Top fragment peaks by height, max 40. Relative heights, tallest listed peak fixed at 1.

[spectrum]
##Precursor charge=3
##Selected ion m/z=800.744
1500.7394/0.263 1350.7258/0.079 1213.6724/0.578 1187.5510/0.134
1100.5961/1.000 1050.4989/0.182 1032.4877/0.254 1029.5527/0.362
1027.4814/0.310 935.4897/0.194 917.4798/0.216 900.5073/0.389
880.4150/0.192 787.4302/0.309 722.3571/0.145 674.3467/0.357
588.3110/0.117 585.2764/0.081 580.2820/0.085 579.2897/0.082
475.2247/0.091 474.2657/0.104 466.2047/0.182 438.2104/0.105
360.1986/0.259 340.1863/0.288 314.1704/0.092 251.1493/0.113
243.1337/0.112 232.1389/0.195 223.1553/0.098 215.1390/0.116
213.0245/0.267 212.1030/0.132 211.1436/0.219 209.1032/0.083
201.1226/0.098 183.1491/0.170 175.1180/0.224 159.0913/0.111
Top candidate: EGAAHLGQQSAHLAELIAELEGR
Conf.: 0.99
Close rivals: -
Chemical formula: C102H166N32O35; Theoretical neutral mass: 2399.2193 Da; Intensity explained: 66%; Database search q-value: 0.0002; Protein: E3 ubiquitin-protein ligase TRIM11 (TRIM11, Q96F44); Residues: 213-235; Precursor neutral mass: 2399.210 Da; Residues the ladder does not order: E1-H5, G7-A11, A18-E19, L20-E21
Assignments: [(175.1180, "y1"), (209.1032, "int AH"), (215.1390, "int EL-CO"), (223.1553, "int HL-CO"), (232.1389, "y2"), (243.1337, "int EL"), (251.1493, "int HL"), (314.1704, "int LAE"), (438.2104, "b9-NH3²⁺"), (466.2047, "b5"), (474.2657, "y4"), (579.2897, "b6"), (585.2764, "b12-H2O²⁺"), (674.3467, "y6"), (787.4302, "y7"), (900.5073, "y8"), (1029.5527, "y9"), (1032.4877, "b11-H2O"), (1050.4989, "b11"), (1100.5961, "y10"), (1187.5510, "b12"), (1213.6724, "y11"), (1350.7258, "y12"), (1500.7394, "b15")]

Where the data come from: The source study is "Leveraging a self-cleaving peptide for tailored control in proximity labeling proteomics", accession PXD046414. Source species: Homo sapiens. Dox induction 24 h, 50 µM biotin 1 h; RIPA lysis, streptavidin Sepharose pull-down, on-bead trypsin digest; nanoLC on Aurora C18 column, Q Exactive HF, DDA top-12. The sample: material: cells; extract: streptavidin pull-down of biotinylated proteins. Enzyme: trypsin. Instrument: Q Exactive HF. Processing: isotope clusters collapsed and converted to charge 1; other peaks left as measured.